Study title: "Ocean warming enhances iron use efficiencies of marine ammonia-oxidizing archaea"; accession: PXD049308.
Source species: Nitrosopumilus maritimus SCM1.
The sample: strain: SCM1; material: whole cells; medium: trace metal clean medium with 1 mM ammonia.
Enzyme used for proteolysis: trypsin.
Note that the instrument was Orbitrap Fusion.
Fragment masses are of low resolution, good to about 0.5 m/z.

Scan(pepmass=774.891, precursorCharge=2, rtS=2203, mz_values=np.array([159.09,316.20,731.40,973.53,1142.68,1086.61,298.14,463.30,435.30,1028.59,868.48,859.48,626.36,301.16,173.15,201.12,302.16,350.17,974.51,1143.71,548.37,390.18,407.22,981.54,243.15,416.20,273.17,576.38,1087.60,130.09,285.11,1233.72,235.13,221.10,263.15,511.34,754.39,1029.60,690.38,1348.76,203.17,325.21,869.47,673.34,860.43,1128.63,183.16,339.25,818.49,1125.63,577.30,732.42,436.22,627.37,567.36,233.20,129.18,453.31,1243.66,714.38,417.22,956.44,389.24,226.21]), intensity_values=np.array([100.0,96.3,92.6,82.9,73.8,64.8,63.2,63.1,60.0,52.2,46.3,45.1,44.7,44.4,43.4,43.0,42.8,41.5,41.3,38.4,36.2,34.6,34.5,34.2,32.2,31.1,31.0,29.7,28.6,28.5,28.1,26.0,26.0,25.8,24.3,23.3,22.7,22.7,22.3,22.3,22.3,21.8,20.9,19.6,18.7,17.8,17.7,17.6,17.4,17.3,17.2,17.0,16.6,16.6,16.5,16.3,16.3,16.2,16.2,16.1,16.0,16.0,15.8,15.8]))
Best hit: LSDFLNKPINWDS (confident)
Modified residues: none
Monoisotopic mass: 1547.7620 Da
Backbone bonds with an ion: 9 of 12
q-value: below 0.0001
Observed mass: 1547.767 Da
Residues whose order the peaks leave open: L1-S2, P8-I9, D12-S13
Matched peaks: 159.09 imm W | 173.15 a2 | 183.16 b2-H2O | 201.12 b2 | 203.17 y2-H2O | 221.10 y2 | 298.14 b3-H2O | 316.20 b3 | 389.24 y3-H2O | 407.22 y3 | 435.30 a4 | 463.30 b4 | 548.37 a5 | 576.38 b5 | 673.34 b6-NH3 | 690.38 b6 | 714.38 y6-NH3 | 731.40 y6 | 732.42 y6 13C | 818.49 b7 | 859.48 y7 | 860.43 y7 13C | 956.44 y8-NH3 | 973.53 y8 | 974.51 y8 13C | 1028.59 b9 | 1029.60 b9 13C | 1086.61 y9 | 1087.60 y9 13C | 1125.63 b10-NH3 | 1142.68 b10 | 1143.71 b10 13C | 1233.72 y10 | 1348.76 y11